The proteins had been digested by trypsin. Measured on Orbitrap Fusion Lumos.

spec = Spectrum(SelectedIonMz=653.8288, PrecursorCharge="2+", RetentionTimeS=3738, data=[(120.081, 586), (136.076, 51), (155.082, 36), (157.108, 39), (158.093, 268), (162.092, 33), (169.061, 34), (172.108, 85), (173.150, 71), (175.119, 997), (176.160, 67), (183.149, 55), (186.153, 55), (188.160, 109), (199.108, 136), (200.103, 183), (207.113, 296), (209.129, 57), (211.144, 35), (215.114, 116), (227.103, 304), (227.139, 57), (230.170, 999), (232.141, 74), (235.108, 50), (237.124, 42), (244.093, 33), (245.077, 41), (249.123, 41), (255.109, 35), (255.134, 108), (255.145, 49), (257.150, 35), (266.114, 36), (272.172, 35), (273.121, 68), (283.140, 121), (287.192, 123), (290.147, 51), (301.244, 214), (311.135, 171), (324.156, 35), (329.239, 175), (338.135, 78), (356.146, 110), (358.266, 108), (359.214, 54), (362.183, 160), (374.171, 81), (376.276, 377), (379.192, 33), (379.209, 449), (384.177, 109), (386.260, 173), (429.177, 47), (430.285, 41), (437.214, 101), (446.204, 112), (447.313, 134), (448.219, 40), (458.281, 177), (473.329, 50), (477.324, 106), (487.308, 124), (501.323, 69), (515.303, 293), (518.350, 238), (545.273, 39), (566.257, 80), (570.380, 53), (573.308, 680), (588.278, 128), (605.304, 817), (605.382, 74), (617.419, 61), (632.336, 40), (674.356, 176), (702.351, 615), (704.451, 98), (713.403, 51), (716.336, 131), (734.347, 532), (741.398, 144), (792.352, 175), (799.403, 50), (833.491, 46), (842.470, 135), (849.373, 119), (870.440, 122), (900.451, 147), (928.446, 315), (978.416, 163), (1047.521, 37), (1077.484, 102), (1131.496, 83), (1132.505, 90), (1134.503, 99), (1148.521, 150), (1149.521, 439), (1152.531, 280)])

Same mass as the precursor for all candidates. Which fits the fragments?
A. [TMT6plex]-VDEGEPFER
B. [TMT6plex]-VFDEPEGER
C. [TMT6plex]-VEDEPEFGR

[TMT6plex]-VEDEPEFGR (C). Ion matches (b and y): 5 for A, 3 for B and 13 for C.

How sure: almost certain
Peak annotations: imm F 120.081; y1-H2O 157.108; y1-NH3 158.093; y1 175.119; int(EP-CO) 199.108; y2-NH3 215.114; int(EP) 227.103; cleaved tag 230.170; y2 232.141; int(ED) 245.077; a1 301.244; b1 329.239; int(EPE-H2O) 338.135; int(EPE) 356.146; y3-NH3 362.183; int(PEF) 374.171; y3 379.209; a2 430.285; b2 458.281; b3 573.308; y5-NH3 588.278; y5 605.304; a4 674.356; b4 702.351; y6-H2O 716.336; y6 734.347; b5 799.403; y7 849.373; a6 900.451; b6 928.446; y8 978.416
Probable co-eluting peptide: [TMT6plex]-GVEPEEFDR/2 at m/z 653.83, with y2 290.147; b2 386.260; y3 437.214; b3 515.303; y4 566.257; b5 741.398; y6 792.352; b6 870.440